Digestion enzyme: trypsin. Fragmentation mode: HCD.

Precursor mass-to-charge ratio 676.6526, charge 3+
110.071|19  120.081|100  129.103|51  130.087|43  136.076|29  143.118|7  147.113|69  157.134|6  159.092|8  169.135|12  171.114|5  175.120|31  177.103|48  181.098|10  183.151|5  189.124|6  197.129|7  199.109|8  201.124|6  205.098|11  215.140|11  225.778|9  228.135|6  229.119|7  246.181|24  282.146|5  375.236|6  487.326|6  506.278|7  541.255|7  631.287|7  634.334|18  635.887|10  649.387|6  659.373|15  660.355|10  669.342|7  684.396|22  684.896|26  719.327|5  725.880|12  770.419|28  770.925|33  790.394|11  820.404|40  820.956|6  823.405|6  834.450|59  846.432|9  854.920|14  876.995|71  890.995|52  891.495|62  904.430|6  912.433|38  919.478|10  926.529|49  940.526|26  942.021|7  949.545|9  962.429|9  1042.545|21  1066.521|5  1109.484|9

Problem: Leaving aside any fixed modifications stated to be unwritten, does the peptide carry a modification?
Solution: None.

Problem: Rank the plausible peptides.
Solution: GFDEEIRDFVGEQMSLR
Conf.: confident, 99%

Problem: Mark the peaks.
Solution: {"F immonium": 120.081, "y1": 175.120, "a2": 177.103, "b2": 205.098, "y3": 375.236, "y4": 506.278, "y5": 634.334, "y11(2+)": 669.342, "y12(2+)": 725.880, "y13(2+)": 790.394, "y7": 820.404, "y14(2+)": 854.920, "y15(2+)": 912.433, "y8": 919.478, "b8": 962.429, "y9": 1066.521, "b9": 1109.484}

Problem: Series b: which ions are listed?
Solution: b2, b8 and b9.

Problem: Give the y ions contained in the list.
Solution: y1, y3, y4, y5, y7, y8, y9, y11, y12, y13, y14 and y15.